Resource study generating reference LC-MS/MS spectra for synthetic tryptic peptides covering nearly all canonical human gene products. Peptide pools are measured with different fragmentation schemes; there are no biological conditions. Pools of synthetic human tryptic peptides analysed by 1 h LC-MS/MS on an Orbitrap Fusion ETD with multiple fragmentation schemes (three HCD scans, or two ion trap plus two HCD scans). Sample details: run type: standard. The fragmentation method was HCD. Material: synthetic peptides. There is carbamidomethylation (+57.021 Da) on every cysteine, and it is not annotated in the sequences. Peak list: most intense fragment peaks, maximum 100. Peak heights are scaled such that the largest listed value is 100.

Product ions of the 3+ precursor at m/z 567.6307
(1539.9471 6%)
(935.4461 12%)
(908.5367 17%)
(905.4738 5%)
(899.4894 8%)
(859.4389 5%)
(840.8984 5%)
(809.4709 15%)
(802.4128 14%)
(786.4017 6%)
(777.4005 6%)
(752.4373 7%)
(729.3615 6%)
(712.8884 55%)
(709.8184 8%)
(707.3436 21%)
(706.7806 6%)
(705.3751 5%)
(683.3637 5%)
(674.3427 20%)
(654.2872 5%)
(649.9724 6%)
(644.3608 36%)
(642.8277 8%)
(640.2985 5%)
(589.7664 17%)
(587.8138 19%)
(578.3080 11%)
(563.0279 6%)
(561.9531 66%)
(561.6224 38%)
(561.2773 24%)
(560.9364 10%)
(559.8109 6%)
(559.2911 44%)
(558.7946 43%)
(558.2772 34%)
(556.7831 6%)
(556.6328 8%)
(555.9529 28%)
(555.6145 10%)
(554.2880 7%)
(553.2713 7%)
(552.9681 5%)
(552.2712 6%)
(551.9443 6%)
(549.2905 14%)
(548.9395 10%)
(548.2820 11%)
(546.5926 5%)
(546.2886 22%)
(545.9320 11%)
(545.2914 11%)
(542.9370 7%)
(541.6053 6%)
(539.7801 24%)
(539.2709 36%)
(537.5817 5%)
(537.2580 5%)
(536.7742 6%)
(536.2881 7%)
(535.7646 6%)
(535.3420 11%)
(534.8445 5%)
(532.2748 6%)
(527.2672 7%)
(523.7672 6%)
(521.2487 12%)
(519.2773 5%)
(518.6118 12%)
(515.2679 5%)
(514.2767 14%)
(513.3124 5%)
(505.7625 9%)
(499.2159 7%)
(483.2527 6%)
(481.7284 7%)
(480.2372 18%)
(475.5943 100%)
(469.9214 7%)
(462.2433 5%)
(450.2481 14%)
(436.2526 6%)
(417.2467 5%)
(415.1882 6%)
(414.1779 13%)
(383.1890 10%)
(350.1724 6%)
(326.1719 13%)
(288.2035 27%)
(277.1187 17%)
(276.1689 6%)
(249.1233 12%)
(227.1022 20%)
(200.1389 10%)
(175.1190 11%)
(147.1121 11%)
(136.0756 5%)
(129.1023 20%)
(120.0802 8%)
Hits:
* FEHLKMIQQEEIR: confident
Formula: C75H121N21O22S; Theoretical neutral mass: 1699.8716 Da; Precursor error: -0.8 ppm; Bonds covered: 12 of 12; Precursor neutral mass: 1699.870 Da
Labelled peaks: y1 = 175.1190, y2 = 288.2035, y3 = 417.2467, y4 = 546.2886, y5 = 674.3427, y6 = 802.4128, y8^2+ = 523.7672, y9^2+ = 587.8138, y10^2+ = 644.3608, y11^2+ = 712.8884, y11^3+ = 475.5943, y12^2+ = 777.4005, y12^3+ = 518.6118, b2 = 277.1187, b3 = 414.1779, b4 = 527.2672, b6 = 786.4017, b7 = 899.4894, b7^2+ = 450.2481, b8^2+ = 514.2767, b9^2+ = 578.3080, b10^2+ = 642.8277, b11^2+ = 707.3436, b8-17^2+ = 505.7625, a2 = 249.1233, parent-18^3+ = 561.6224, parent-17^3+ = 561.9531, imm. F = 120.0802